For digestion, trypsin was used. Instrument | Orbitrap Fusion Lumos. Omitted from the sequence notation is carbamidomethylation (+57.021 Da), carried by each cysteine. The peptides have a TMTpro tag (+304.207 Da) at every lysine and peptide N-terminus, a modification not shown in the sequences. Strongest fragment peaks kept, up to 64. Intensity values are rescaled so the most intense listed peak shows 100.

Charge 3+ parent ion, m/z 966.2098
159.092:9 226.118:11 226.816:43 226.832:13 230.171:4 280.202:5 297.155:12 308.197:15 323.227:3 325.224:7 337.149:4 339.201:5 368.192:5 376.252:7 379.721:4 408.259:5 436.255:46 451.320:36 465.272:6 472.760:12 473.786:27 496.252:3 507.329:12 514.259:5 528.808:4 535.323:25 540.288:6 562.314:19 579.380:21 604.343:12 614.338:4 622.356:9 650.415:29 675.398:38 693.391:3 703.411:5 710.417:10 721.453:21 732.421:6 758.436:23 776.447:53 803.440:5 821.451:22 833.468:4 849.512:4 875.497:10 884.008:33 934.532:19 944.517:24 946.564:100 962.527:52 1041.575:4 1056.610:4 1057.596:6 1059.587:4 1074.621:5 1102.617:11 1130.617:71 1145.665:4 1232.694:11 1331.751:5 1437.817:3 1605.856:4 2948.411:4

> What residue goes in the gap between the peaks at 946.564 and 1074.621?
Peak-to-peak difference 128.057; matches glutamine (Q), residue mass 128.059.

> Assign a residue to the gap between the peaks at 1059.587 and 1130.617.
Subtraction gives 71.030, which matches the residue mass of alanine (A) (71.037).

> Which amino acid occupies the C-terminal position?
It is lysine (K).

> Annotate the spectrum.
451.32: y1; 579.38: y2; 650.42: y3; 721.45: y4; 849.51: y5; 946.56: y6; 473.79: y6++; 1074.62: y7; 1145.67: y8; 1232.69: y9; 1331.75: y10; 884.01: y14++; 376.25: b1; 562.31: b3; 675.40: b4; 776.45: b5; 962.53: b6; 1059.59: b7; 1130.62: b8; 1437.82: b11; 465.27: y6-NH3++; 1057.60: y7-NH3; 875.50: y14-NH3++; 1102.62: y18-H2O++; 758.44: b5-H2O; 944.52: b6-H2O; 1041.58: b7-H2O; 934.53: a6; 226.12: internal-QP; 297.16: internal-AQP; 308.20: internal-PPI; 339.20: internal-PIQ; 368.19: internal-PQAA; 436.26: internal-PPIQ; 496.25: internal-PQAAQ; 535.32: internal-PPIQV; 604.34: internal-PAPPIQ; 622.36: internal-PPIQVS; 159.09: Imm-W

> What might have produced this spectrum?
1. AGEITWPAPPIQVSAQPQAAQK - 0.99

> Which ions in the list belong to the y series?
y1, y2, y3, y4, y5, y6, y7, y8, y9, y10 and y14.